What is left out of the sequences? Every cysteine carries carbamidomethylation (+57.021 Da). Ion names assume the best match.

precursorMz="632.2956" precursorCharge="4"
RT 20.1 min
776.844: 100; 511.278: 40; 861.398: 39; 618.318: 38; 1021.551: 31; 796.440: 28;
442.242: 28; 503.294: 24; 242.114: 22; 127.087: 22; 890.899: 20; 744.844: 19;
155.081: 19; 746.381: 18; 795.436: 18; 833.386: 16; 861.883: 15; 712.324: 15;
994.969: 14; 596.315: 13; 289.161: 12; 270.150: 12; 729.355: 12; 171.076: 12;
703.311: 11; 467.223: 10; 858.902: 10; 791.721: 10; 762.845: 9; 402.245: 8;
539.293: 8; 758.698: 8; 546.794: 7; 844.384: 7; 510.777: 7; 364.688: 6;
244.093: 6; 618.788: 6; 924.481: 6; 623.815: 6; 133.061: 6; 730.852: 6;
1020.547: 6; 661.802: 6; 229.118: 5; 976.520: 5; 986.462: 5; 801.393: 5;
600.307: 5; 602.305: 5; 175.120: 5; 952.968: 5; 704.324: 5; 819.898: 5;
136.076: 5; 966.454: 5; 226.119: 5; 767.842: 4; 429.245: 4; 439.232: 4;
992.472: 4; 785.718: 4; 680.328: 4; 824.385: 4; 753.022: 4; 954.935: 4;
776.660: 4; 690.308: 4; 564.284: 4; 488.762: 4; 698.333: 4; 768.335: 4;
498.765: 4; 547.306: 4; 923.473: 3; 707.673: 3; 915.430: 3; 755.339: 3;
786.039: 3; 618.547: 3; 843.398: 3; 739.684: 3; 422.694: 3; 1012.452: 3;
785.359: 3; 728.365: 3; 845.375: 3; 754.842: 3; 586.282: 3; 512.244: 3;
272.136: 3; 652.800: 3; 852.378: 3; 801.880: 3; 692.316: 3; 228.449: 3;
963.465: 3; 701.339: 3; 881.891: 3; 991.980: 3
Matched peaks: immonium Y (136.076); y1 (175.120); int(ID) (229.118); int(DQ) (244.093); y2-NH3 (272.136); y2 (289.161); y6-H2O++ (364.688); y3 (402.245); y7-NH3++ (422.694); y4 (503.294); b8++ (512.244); y5-H2O (600.307); y5 (618.318); b11-H2O++ (652.800); b11++ (661.802); b6-NH3 (703.311); b12++ (712.324); y6-H2O (728.365); y6-NH3 (729.355); y6 (746.381); b13-H2O++ (767.842); b13-NH3++ (768.335); b13++ (776.844); b14-H2O++ (824.385); b14++ (833.386); y7-H2O (843.398); y7-NH3 (844.384); y7 (861.398); b15-H2O++ (881.891); b15++ (890.899); b16++ (954.935); b17++ (1012.452)
Putative peptide: RNNYATM(ox)RPDSTEIDQDTINR 0.90; else RNNYATMRP(ox)DSTEIDQDTINR 0.10
Same sequence; the site is what is uncertain.
Mods: oxidation on M7 | Monoisotopic mass: 2525.1565 Da | Error: -1.3 ppm | Intensity explained: 42% | Cleavages seen: 11 of 20 | From protein: Collagen alpha-2(VI) chain (Col6a2, A6JKC0) | Protein positions: 221-241 | Precursor neutral mass: 2525.153 Da | Specificity: one end was not made by the enzyme | Order not shown by the fragments: R1-R8, P9-S11

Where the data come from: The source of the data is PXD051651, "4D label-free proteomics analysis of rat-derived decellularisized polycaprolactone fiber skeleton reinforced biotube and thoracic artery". organism=Rattus norvegicus. The study profiles the proteins in two decellularized rat-derived scaffolds to judge their capacity to induce vascular regeneration as vascular grafts. It compares a decellularized polycaprolactone fiber skeleton reinforced biotube with decellularized thoracic artery using label-free proteomics. Sample details: material: decellularized polycaprolactone fiber reinforced biotube. The peptides result from digestion with trypsin. The peptide ions were fragmented by HCD; the mass spectrometer was Orbitrap Fusion.